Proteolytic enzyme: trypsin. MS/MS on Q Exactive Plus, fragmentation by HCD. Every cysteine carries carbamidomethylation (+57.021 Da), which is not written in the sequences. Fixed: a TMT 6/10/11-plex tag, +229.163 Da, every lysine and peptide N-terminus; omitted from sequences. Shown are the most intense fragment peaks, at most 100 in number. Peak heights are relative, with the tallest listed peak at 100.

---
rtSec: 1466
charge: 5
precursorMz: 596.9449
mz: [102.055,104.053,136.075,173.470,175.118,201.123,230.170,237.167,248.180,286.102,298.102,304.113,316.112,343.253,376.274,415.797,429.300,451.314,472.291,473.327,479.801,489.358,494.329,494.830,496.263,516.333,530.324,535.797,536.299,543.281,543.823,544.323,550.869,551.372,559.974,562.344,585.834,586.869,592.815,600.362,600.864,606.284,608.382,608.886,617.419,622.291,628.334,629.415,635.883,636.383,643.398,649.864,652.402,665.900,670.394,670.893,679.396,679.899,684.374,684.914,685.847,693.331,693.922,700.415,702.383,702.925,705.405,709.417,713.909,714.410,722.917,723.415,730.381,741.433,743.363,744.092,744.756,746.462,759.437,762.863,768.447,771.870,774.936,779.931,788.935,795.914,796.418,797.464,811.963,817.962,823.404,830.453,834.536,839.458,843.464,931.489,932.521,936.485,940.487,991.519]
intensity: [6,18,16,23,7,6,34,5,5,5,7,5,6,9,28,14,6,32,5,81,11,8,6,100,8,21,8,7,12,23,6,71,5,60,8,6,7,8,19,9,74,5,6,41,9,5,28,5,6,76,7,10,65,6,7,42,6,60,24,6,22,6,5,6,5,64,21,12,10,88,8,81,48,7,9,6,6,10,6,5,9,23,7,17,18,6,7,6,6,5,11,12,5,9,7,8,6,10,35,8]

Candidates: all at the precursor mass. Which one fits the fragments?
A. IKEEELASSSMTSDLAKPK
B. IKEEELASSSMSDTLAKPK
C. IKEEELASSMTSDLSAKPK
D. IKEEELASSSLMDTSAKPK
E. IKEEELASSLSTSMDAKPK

Selected: C, IKEEELASSMTSDLSAKPK. Matched b and y ions stand at 15 for A, 14 for B, 22 for C, 15 for D and 14 for E.

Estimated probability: 0.99
Fragment assignments:
| m/z | ion |
|---|---|
| 376.27 | y1 |
| 473.33 | y2 |
| 237.17 | y2²⁺ |
| 415.80 | y3²⁺ |
| 451.31 | y4²⁺ |
| 494.83 | y5²⁺ |
| 551.37 | y6²⁺ |
| 608.89 | y7²⁺ |
| 652.40 | y8²⁺ |
| 702.93 | y9²⁺ |
| 768.45 | y10²⁺ |
| 811.96 | y11²⁺ |
| 343.25 | b1 |
| 479.80 | b4²⁺ |
| 544.32 | b5²⁺ |
| 600.86 | b6²⁺ |
| 636.38 | b7²⁺ |
| 679.90 | b8²⁺ |
| 723.42 | b9²⁺ |
| 788.94 | b10²⁺ |
| 839.46 | b11²⁺ |
| 940.49 | b13²⁺ |
| 643.40 | y8-H2O²⁺ |
| 693.92 | y9-H2O²⁺ |
| 759.44 | y10-H2O²⁺ |
| 670.89 | b8-H2O²⁺ |
| 714.41 | b9-H2O²⁺ |
| 779.93 | b10-H2O²⁺ |
| 830.45 | b11-H2O²⁺ |
| 931.49 | b13-H2O²⁺ |
| 201.12 | internal LS |
| 286.10 | internal TSD-H2O |
| 304.11 | internal TSD |
| 429.30 | internal AK |
| 516.33 | internal SAK |
| 629.42 | internal LSAK |
| 102.06 | imm. E |
| 104.05 | imm. M |
| 230.17 | whole tag |